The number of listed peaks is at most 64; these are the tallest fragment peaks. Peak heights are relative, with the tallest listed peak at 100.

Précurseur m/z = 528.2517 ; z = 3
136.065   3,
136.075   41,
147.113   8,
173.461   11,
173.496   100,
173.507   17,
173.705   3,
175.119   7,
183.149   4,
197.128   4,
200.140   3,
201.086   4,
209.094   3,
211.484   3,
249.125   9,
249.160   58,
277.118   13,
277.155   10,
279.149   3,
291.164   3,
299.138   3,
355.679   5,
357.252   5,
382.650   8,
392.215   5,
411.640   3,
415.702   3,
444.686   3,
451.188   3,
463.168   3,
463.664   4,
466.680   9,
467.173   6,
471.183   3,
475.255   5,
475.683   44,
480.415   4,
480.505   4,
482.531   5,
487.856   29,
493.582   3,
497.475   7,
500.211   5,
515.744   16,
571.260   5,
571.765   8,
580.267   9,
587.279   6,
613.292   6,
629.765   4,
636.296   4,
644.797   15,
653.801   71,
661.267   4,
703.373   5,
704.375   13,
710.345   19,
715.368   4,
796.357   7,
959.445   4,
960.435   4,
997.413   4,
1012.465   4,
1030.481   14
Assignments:
147.113	y(1)
291.164	y(3)
392.215	y(4)
715.368	y(6)
415.702	y(7)++
959.445	y(8)
1030.481	y(9)
515.744	y(9)++
580.267	y(10)++
653.801	y(11)++
710.345	y(12)++
277.155	b(2)
1012.465	y(9)-H2O
571.260	y(10)-H2O++
644.797	y(11)-H2O++
249.160	a(2)
201.086	int EA
249.125	int FE-CO
277.118	int FE
136.075	immonium Y
Rank 1: YIFEAEDK(cm)HTSGK [very weak, 35%]
Observed mass: 1581.733 Da

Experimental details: Organism(s): Sus scrofa. Sample conditions: material: vocal fold; treatment: native (not decellularized). The protease here was trypsin. Instrument for these spectra: Orbitrap Fusion.